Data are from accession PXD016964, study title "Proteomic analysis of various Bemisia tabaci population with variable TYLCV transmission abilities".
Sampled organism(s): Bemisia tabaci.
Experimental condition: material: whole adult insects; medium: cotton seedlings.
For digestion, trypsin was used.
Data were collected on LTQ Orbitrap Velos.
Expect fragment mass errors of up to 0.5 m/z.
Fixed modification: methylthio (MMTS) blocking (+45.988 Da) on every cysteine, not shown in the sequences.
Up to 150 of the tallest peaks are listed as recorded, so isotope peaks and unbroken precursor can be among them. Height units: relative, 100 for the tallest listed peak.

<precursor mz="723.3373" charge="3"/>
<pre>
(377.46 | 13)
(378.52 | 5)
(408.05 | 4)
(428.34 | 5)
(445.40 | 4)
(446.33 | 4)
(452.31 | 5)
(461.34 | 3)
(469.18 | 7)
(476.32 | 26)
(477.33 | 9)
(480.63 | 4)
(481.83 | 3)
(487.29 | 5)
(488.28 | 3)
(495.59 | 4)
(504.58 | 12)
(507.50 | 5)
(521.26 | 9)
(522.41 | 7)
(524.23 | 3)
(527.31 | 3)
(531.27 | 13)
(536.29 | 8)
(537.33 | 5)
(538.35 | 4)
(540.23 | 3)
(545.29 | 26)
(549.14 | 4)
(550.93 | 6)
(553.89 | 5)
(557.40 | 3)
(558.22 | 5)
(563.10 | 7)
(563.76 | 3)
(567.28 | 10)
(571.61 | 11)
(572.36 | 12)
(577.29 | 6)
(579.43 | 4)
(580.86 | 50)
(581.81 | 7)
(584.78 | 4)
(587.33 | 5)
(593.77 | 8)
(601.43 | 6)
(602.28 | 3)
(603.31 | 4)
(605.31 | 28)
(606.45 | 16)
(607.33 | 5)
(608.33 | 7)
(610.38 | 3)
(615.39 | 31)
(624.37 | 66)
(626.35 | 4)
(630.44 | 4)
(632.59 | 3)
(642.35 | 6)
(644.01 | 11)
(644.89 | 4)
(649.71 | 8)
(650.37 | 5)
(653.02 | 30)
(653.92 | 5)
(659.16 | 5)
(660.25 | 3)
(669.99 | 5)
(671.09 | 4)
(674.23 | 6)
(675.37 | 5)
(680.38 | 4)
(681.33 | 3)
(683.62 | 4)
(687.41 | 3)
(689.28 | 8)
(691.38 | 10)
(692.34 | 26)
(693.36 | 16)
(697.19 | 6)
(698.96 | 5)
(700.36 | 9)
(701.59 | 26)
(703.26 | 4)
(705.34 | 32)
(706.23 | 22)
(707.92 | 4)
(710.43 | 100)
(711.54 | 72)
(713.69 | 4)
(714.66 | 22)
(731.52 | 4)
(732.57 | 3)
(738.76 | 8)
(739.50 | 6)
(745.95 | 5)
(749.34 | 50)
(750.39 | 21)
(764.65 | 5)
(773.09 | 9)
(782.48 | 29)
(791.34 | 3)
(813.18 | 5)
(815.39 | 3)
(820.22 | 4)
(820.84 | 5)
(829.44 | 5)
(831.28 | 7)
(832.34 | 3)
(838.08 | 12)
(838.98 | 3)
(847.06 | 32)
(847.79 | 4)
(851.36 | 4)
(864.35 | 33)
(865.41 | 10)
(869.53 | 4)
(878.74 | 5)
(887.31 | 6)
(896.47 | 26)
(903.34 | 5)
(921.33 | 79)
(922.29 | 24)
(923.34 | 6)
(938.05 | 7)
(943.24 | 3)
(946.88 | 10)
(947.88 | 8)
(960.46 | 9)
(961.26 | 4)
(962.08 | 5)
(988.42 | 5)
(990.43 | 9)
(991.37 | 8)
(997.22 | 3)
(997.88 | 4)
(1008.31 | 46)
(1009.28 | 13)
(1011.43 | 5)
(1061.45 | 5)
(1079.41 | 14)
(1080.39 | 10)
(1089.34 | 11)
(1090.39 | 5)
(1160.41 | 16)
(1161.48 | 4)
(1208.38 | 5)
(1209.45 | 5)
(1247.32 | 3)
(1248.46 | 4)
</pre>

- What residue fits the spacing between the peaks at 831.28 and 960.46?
  gap=129.18; residue=glutamate (E); residue mass=129.04

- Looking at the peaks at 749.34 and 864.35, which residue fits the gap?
  The two peaks differ by 115.01; this matches aspartate (D), residue mass 115.03.

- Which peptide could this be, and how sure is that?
  - KKTETNEEEASGDGSEVTTR: 99%

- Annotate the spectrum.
  710.43: b13^2
921.33: y9
624.37: b11^2
749.34: y7
580.86: b10^2
1008.31: y10
864.35: y8
847.06: b16^2
615.39: b11-18^2
653.02: b12^2
782.48: b15^2
605.31: y5
545.29: b9^2
692.34: y6
896.47: b17^2
476.32: y4
922.29: y9 isotope
750.39: y7 isotope
1160.41: b10
1079.41: y11
531.27: y11-18^2
1009.28: y10 isotope
504.58: y10^2
1089.34: b9
865.41: y8 isotope
946.88: b18^2
1080.39: y11 isotope
960.46: b8
990.43: y10-18
477.33: y4 isotope
831.28: b7
1090.39: b9 isotope
487.29: b4
961.26: b8 isotope
1161.48: b10 isotope
832.34: b7 isotope